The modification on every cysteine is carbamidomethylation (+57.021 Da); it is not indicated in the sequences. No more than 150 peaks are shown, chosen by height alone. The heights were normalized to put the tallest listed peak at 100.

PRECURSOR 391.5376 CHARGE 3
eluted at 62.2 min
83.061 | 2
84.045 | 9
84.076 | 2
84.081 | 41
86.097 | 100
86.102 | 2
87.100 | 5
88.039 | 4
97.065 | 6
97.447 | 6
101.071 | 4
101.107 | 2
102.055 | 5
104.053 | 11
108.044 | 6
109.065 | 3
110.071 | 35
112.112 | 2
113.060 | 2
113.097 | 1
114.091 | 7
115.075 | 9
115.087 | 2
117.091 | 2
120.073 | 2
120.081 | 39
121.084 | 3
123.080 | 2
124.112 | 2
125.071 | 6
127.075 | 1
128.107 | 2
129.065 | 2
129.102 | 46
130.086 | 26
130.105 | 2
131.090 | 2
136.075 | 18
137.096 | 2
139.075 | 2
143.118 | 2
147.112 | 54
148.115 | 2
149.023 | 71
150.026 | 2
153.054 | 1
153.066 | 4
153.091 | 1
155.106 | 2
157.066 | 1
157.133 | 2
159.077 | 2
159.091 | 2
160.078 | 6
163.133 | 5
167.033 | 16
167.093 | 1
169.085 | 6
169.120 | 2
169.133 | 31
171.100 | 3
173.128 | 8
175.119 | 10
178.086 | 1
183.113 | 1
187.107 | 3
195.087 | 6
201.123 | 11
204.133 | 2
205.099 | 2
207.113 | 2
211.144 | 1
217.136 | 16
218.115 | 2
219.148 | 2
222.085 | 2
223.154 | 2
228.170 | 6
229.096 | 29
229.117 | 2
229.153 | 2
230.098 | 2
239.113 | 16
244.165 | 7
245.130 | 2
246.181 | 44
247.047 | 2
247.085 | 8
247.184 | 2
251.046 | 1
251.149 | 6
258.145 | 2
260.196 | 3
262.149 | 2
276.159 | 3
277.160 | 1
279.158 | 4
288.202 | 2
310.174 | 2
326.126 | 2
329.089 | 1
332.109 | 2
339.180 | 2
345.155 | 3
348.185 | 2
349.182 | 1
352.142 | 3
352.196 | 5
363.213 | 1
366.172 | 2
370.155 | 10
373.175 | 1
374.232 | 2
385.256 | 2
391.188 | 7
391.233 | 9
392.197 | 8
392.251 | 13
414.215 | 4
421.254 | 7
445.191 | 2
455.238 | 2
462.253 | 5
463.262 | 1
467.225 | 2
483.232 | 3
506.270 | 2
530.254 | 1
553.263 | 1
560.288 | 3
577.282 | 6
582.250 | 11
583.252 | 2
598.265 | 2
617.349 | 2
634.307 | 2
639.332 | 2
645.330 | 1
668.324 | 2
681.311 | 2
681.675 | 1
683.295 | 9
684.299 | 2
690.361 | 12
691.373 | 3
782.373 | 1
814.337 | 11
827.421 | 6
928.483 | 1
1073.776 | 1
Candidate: LMTHLDTDVK
Posterior probability: 0.99
Modifications: none
Chemical formula: C50H85N13O17S
Monoisotopic mass: 1171.5907 Da
Mass error: +0.2 ppm
Matched intensity: 45%
Bonds covered: 8 of 9
Protein match: Chaperone Ric-8A (Ric8a, Q3TIR3)
Residues: 379-388
Order taken from the database: T7-D8
Ions assigned:
86.097: imm L/I
147.112: y1
129.102: y1-H2O
246.181: y2
84.081: imm K-NH3
110.071: imm H
130.086: y1-NH3
217.136: a2
690.361: y6
104.053: imm M
370.155: MTH internal
577.282: y5
827.421: y7
228.170: y2-H2O
87.100: imm L/I+i
352.196: THL internal
462.253: y4
414.215: y7^2
88.039: imm D
352.142: MTH-H2O internal
483.232: b4
245.130: b2
130.105: y1-H2O+i
247.184: y2+i
467.225: THLD internal
148.115: y1+i
101.107: imm K
445.191: LDTD internal
366.172: HLD internal
229.153: y2-NH3
131.090: y1-NH3+i
455.238: a4
332.109: DTD internal
928.483: y8
530.254: y9^2

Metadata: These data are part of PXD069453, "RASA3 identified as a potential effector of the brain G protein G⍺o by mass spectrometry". Taxonomy: Mus musculus. Sample details: material: whole brain lysate immunoprecipitate; treatment: anti-Gαo IP, GDP; dose: 100 µM nucleotide; extract: gel plug in-gel tryptic digest. For digestion, trypsin was used. Precursors were fragmented using HCD; instrument: Q Exactive Plus.